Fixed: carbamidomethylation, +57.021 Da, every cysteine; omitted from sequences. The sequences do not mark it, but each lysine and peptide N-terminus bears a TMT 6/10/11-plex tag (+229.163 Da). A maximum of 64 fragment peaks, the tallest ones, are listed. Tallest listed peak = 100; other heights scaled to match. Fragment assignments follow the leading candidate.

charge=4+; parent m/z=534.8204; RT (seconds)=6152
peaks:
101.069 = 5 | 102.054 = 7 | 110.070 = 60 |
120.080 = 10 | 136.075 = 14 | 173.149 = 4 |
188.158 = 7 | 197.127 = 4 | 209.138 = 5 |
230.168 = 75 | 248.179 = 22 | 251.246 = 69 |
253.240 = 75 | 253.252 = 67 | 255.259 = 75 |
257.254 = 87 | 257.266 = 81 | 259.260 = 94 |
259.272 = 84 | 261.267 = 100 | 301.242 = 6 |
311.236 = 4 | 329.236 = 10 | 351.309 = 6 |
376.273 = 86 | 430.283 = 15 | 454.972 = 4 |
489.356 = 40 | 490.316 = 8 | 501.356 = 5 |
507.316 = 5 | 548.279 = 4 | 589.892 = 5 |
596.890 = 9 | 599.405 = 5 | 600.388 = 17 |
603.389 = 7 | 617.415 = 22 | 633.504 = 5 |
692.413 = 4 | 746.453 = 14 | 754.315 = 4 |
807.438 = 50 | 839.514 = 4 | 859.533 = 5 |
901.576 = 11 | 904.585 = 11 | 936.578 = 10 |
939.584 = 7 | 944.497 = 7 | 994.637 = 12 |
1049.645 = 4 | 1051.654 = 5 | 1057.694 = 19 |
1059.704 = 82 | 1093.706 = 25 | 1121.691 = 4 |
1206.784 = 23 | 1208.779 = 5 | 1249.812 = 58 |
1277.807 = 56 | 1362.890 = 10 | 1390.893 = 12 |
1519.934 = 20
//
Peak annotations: {"y1+ +K": 376.273, "y4+ +FNK": 994.637, "y5+ +V": 1093.706, "y6++ +V": 596.890, "b1+ +V": 329.236, "b2+ +T": 430.283, "b4+ +VY": 692.413, "b5+ +D": 807.438, "b6+ +H": 944.497, "a1+": 301.242, "a3+": 501.356, "imm H": 110.070, "imm F": 120.080, "imm Y": 136.075, "whole tag": 230.168}
Rank 1: VTVYDHVVFNKK 0.99
Modified residues: only the fixed ones; Share of listed intensity explained: 23%; Bond coverage: 8 of 11; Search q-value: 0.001; Protein: Uncharacterized protein (MGAL_10B092203B, A0A8B6FEC8); Location: 1376-1387; Protein's organism: Mytilus galloprovincialis; Measured neutral mass: 2135.252 Da; Order not shown by the fragments: V3-Y4, F9-K11
Probably mixed in: KKDFALEQLK (4+), giving y2+ 489.356, y3+ 617.415, y4+ 746.453, y5+ 859.533, b3+ 1059.704, b5+ 1277.807, b6+ 1390.893, b7+ 1519.934

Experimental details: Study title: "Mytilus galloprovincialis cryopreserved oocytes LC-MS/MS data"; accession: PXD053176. The sample derives from Mytilus galloprovincialis. Experimental condition: material: oocytes; multiplexed conditions: seawater control, DMSO 1.5 M, ethylene glycol 1.5 M, each cryoprotectant with flash freezing or monitored slow freezing; fraction: 7. Digested with trypsin. For these measurements the instrument was LTQ Orbitrap Elite.